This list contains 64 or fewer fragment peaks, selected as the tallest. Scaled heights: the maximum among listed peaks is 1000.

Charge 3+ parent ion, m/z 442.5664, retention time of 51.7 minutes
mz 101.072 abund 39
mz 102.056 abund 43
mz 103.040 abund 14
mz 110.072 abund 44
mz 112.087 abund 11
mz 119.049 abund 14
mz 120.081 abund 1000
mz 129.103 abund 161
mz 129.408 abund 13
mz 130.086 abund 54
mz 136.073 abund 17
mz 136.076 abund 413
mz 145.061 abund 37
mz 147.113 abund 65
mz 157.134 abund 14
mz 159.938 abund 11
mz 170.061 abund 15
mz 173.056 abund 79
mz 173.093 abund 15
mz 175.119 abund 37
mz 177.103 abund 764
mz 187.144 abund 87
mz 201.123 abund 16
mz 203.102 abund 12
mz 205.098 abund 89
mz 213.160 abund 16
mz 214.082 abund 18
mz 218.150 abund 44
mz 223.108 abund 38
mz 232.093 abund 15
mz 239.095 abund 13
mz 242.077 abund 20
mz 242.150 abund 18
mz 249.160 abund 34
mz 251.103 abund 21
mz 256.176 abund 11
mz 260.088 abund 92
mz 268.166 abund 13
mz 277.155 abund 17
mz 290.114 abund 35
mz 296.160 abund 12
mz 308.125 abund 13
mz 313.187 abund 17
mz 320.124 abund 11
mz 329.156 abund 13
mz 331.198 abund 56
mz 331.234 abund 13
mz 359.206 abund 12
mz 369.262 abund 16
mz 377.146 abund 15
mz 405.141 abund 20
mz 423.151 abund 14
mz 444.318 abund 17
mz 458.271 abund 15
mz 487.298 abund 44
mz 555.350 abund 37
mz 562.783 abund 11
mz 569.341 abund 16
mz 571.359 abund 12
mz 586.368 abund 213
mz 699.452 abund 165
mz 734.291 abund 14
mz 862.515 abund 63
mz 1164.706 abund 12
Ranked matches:
1) GFDGSYLVRPSK	99%
Theoretical neutral mass: 1324.6776 Da
Intensity explained: 84%
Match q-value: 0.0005
Stretches of unproven order: G1-F2, P10-S11
Assigned peaks: 112.087 imm(R-NH3); 120.081 imm(F); 129.103 y1-H2O; 130.086 y1-NH3; 136.076 imm(Y); 145.061 int. GS; 147.113 y1; 173.056 int. DG; 177.103 a2; 205.098 b2; 213.160 int. LV; 223.108 int. SY-CO; 242.077 int. DGS-H2O; 249.160 int. YL-CO; 251.103 int. SY; 256.176 int. VR; 260.088 int. DGS; 277.155 int. YL; 290.114 int. GSY-H2O; 308.125 int. GSY; 313.187 y3-H2O; 320.124 b3; 331.198 y3; 369.262 int. LVR; 377.146 b4; 423.151 int. DGSY; 487.298 y4; 569.341 y5-NH3; 586.368 y5; 699.452 y6; 862.515 y7

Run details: Enzymatic digestion was performed using trypsin. The measurements were made on Q Exactive.